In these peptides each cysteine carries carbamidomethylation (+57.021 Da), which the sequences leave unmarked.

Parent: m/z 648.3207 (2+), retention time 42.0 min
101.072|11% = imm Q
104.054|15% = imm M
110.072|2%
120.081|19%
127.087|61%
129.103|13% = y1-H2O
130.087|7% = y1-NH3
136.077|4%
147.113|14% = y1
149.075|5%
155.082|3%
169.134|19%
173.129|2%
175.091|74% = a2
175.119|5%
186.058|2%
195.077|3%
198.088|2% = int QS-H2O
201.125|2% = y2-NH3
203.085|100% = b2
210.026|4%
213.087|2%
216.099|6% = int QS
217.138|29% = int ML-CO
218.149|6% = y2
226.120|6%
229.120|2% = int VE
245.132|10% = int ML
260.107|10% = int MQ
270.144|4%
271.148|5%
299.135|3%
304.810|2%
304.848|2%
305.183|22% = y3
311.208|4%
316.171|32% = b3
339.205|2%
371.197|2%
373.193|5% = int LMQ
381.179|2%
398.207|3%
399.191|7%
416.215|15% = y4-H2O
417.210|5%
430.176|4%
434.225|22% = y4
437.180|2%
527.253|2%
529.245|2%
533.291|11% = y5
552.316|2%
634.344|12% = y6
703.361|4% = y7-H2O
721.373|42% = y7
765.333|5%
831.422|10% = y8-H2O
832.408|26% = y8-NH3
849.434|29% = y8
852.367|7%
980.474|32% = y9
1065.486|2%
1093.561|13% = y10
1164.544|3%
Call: AMLMQSTVESAK
Reliability: 99%
Modifications: none | Molecular formula: C53H94N14O19S2 | Monoisotopic mass: 1294.6261 Da | Share of listed intensity explained: 74% | Backbone bonds with an ion: 10 of 11

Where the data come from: The material is from Homo sapiens. Conditions of this sample: material: liver tissue; method: LC-MS/MS, Q Exactive HF. MS2 fragmentation method: HCD.